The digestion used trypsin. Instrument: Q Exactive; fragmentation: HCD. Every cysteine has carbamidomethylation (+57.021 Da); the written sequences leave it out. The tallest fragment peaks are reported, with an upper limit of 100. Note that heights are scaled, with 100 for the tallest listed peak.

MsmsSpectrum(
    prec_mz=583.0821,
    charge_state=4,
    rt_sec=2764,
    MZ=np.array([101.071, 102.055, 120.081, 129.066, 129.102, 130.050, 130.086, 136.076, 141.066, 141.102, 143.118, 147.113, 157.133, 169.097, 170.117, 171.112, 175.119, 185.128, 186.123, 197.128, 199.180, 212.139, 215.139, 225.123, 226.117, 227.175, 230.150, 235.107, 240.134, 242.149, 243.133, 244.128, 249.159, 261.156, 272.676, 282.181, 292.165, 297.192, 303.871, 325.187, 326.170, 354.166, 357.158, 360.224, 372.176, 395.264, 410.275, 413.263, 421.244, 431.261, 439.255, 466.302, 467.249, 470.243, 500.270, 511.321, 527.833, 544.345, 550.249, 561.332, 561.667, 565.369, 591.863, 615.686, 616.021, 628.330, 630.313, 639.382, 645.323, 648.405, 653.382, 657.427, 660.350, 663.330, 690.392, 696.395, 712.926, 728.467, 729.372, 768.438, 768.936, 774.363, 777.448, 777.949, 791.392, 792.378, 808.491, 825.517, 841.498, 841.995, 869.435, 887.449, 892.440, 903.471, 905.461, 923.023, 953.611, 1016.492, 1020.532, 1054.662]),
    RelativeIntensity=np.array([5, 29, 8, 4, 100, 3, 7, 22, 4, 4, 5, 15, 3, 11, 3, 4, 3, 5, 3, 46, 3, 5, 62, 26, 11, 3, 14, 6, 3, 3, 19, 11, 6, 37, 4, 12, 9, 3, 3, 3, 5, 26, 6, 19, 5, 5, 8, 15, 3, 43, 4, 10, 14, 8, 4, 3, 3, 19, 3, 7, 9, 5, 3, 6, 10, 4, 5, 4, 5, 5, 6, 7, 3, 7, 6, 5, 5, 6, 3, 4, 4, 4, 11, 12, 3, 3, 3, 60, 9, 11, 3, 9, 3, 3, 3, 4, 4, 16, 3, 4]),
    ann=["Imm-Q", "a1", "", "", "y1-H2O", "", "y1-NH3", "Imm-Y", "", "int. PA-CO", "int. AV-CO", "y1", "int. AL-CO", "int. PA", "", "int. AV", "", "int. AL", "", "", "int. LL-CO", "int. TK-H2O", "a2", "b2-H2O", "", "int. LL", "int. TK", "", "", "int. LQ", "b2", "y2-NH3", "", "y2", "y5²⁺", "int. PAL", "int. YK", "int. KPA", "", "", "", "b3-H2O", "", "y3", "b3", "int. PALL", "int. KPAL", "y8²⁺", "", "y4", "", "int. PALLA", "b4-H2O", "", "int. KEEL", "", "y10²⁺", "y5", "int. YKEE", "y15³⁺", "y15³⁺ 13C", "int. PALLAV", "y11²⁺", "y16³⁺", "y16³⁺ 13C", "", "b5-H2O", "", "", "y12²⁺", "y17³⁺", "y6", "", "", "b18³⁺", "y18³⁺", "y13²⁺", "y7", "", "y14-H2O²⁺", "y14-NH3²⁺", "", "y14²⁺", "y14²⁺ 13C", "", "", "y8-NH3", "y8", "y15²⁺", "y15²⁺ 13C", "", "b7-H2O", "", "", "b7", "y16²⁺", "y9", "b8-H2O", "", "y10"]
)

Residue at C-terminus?
K, that is, lysine.

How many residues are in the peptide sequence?
20 residues in total.

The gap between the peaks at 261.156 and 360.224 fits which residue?
Gap 99.068: valine (V), residue mass 99.068.

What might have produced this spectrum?
ELELYKEELQTKPALLAVNK, 0.99